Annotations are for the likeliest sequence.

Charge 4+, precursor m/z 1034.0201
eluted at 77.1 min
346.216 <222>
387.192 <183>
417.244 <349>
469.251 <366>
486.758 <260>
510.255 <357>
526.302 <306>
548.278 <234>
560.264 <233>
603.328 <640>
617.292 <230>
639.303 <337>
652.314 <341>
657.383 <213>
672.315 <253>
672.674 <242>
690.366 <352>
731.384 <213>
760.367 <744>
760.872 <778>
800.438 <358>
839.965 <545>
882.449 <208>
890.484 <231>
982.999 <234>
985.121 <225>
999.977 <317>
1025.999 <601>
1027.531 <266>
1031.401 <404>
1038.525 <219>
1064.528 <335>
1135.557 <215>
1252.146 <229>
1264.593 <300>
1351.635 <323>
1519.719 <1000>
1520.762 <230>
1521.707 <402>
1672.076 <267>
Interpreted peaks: y13 = 1519.719, y13^2 13C = 760.872, y13^2 = 760.367, y4 = 603.328, b5-H2O = 510.255, y5 = 690.366, y3 = 417.244, b6-H2O = 639.303, y8 = 1064.528, y11 = 1351.635, y10 = 1264.593, y9 = 1135.557
First choice: DTPLTEETITEAIVKPAANYTIELPASEAC(+57.02)TLSWELR
Match probability: 0.60
Alternatives: anything else [0.40]
Neutral mass: 4132.051 Da

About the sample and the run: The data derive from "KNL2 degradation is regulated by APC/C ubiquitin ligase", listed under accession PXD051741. The material is from Arabidopsis thaliana. Experimental condition: extract: IgG bead affinity purification, in-gel tryptic digest. Digested with trypsin. Acquisition was done on maXis.